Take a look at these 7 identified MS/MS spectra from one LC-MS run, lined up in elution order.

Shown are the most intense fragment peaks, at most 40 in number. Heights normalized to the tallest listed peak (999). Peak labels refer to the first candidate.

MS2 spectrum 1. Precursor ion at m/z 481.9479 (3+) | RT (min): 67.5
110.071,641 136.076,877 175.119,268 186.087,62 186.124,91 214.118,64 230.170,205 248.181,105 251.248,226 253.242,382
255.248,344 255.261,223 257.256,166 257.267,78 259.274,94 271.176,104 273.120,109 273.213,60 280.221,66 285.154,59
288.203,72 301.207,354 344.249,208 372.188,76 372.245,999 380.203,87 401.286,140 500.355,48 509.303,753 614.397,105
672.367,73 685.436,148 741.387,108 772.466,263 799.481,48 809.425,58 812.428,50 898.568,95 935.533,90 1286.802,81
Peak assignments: 110.071 (imm H), 136.076 (imm Y), 175.119 (y1), 186.087 (AN internal), 186.124 (NV-CO internal), 214.118 (NV internal), 230.170 (intact tag), 271.176 (y2-NH3), 273.120 (SAN internal), 273.213 (a1), 285.154 (ANV internal), 288.203 (y2), 301.207 (b1), 344.249 (a2), 372.188 (SANV internal), 372.245 (b2), 380.203 (b5^2), 401.286 (y3), 500.355 (y4), 509.303 (b3), 614.397 (y5), 672.367 (b4), 685.436 (y6), 741.387 (b5-H2O), 772.466 (y7), 812.428 (b6-H2O), 935.533 (y8)
Assignment: [TMT6plex]-AAHYSANVIIR
Posterior probability: 99%
Next best: none in contention
Share of listed intensity explained: 76%; Backbone bonds with an ion: 10 of 10; Neutral mass: 1442.822 Da

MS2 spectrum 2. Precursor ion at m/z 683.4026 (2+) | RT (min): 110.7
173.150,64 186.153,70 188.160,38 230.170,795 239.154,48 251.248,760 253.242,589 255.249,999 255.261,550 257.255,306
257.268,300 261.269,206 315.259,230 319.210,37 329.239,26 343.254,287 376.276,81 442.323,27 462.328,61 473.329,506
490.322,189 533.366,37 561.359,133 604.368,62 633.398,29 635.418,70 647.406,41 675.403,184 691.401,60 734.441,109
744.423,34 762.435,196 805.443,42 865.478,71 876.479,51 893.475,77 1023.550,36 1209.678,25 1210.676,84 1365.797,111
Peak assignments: 230.170 (intact tag), 315.259 (a1), 343.254 (b1), 376.276 (y1), 462.328 (a2), 473.329 (y2), 490.322 (b2), 533.366 (a3), 561.359 (b3), 604.368 (y3), 647.406 (a4), 675.403 (b4), 691.401 (y4), 734.441 (a5), 744.423 (b5-H2O), 762.435 (b5), 805.443 (y5), 865.478 (a6), 876.479 (y6), 893.475 (b6), 1023.550 (y7), 1365.797 (prec)
Assignment: [TMT6plex]-LFANSMPK[TMT6plex]
Posterior probability: 99%
Next best: none in contention
Share of listed intensity explained: 45%; Backbone bonds with an ion: 7 of 7; Neutral mass: 1364.791 Da

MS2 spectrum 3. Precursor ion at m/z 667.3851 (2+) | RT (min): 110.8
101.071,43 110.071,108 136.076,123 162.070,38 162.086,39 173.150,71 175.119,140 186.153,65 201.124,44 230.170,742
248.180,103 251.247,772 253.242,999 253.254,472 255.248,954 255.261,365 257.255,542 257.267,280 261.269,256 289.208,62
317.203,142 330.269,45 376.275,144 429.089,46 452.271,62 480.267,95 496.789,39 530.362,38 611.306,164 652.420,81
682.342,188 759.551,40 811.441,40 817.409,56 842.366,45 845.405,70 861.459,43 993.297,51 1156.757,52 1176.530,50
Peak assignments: 136.076 (imm Y), 230.170 (intact tag), 289.208 (a1), 317.203 (b1), 376.275 (y1), 452.271 (a2), 480.267 (b2), 611.306 (b3), 652.420 (y3), 682.342 (b4), 817.409 (a5), 845.405 (b5)
Assignment: [TMT6plex]-SYMAYIK[TMT6plex]
Posterior probability: 90%
Next best: none in contention
Share of listed intensity explained: 25%; Backbone bonds with an ion: 6 of 6; Neutral mass: 1332.756 Da

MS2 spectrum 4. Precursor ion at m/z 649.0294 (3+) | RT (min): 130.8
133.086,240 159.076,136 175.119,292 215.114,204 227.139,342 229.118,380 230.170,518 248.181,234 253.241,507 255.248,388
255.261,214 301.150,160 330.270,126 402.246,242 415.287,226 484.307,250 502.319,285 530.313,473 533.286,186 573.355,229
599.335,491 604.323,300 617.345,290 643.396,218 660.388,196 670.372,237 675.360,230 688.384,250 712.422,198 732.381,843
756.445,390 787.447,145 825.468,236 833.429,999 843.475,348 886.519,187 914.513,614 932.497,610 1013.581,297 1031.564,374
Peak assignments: 159.076 (SA internal), 175.119 (y1), 215.114 (y2-NH3), 227.139 (b2), 229.118 (LD internal), 230.170 (intact tag), 301.150 (TGAA internal), 402.246 (y4), 415.287 (GK[TMT6plex] internal), 484.307 (GK[TMT6plex]S-H2O internal), 502.319 (GK[TMT6plex]S internal), 530.313 (DGK[TMT6plex] internal), 533.286 (y5), 573.355 (GK[TMT6plex]SA internal), 604.323 (y6), 617.345 (DGK[TMT6plex]S internal), 643.396 (LDGK[TMT6plex] internal), 675.360 (y7), 732.381 (y8), 756.445 (b5), 825.468 (b6-H2O), 833.429 (y9), 843.475 (b6), 886.519 (a7), 914.513 (b7), 932.497 (y10), 1013.581 (b8), 1031.564 (y11)
Assignment: [Acetyl]-ALDGK[TMT6plex]SAVVTGAAMGIGR
Posterior probability: 99%
Next best: none in contention
Share of listed intensity explained: 75%; Backbone bonds with an ion: 12 of 17; Neutral mass: 1944.066 Da

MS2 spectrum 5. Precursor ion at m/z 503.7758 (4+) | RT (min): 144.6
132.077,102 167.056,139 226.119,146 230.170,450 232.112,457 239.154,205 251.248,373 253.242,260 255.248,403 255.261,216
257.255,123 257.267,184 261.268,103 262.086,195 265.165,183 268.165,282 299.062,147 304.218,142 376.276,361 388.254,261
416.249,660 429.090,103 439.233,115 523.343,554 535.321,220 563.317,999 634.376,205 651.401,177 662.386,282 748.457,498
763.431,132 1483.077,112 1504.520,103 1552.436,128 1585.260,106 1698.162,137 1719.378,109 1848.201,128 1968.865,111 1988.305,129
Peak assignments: 226.119 (QP internal), 230.170 (intact tag), 262.086 (TC[Carbamidomethyl] internal), 376.276 (y1), 388.254 (a1), 416.249 (b1), 523.343 (y2), 535.321 (a2), 563.317 (b2), 634.376 (y3-NH3), 651.401 (y3), 662.386 (b3), 748.457 (y4), 763.431 (b4)
Assignment: [TMT6plex]-WFVTC[Carbamidomethyl]VNQPQFK[TMT6plex]
Posterior probability: 99%
Next best: none in contention
Share of listed intensity explained: 53%; Backbone bonds with an ion: 8 of 11; Neutral mass: 2011.074 Da

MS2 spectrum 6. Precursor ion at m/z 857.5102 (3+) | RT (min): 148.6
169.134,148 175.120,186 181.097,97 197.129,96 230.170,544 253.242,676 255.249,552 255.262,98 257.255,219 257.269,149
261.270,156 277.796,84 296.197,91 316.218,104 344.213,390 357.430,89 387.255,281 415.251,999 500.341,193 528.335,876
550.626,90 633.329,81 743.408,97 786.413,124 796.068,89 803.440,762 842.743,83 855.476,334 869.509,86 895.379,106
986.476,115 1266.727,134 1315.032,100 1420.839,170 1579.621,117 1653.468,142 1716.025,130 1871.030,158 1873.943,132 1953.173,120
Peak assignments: 169.134 (PV-CO internal), 175.120 (y1), 197.129 (PV internal), 230.170 (intact tag), 296.197 (PVV internal), 316.218 (a1), 344.213 (b1), 387.255 (a2), 415.251 (b2), 500.341 (a3), 528.335 (b3), 786.413 (y7-NH3), 803.440 (y7), 855.476 (b6), 1420.839 (y10), 1716.025 (y13)
Assignment: [TMT6plex]-NAIPTEPVVFLK[TMT6plex]PPSAYLR
Posterior probability: 90%
Next best: none in contention
Share of listed intensity explained: 59%; Backbone bonds with an ion: 7 of 18; Neutral mass: 2569.509 Da

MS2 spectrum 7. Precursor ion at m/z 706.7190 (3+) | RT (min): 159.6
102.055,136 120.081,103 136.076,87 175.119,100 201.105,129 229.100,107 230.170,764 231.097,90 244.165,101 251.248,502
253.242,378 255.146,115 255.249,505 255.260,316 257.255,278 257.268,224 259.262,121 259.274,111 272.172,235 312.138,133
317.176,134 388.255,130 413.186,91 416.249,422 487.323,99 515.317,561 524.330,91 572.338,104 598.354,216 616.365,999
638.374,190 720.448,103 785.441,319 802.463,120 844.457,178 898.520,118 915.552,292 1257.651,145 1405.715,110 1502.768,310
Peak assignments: 102.055 (imm E), 120.081 (imm F), 175.119 (y1), 201.105 (PM-CO internal), 229.100 (PM internal), 230.170 (intact tag), 231.097 (TE internal), 255.146 (y2-NH3), 272.172 (y2), 388.255 (a1), 416.249 (b1), 487.323 (a2), 515.317 (b2), 524.330 (y4-NH3), 598.354 (b3-H2O), 616.365 (b3), 638.374 (y5-NH3), 785.441 (y6-NH3), 802.463 (y6), 844.457 (b5), 898.520 (y7-NH3), 915.552 (y7), 1257.651 (y10-NH3), 1405.715 (y11), 1502.768 (y12)
Assignment: [TMT6plex]-WVTPMTEELFNLRPR
Posterior probability: 99%
Next best: none in contention
Share of listed intensity explained: 66%; Backbone bonds with an ion: 9 of 14; Neutral mass: 2117.135 Da

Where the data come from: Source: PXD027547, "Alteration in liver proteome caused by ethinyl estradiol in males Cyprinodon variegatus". Organism: Cyprinodon variegatus. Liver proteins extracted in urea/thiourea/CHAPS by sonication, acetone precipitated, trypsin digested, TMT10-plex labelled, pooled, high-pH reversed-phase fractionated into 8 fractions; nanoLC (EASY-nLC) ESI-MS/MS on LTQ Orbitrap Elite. Conditions of this sample: run type: fraction series; material: liver; sex: male; TMT mix: 5 ethinyl estradiol 100 ng/L pools and 5 solvent control (DMSO) pools; time: 7 days exposure. enzyme=trypsin. Spectrometer: LTQ Orbitrap Elite.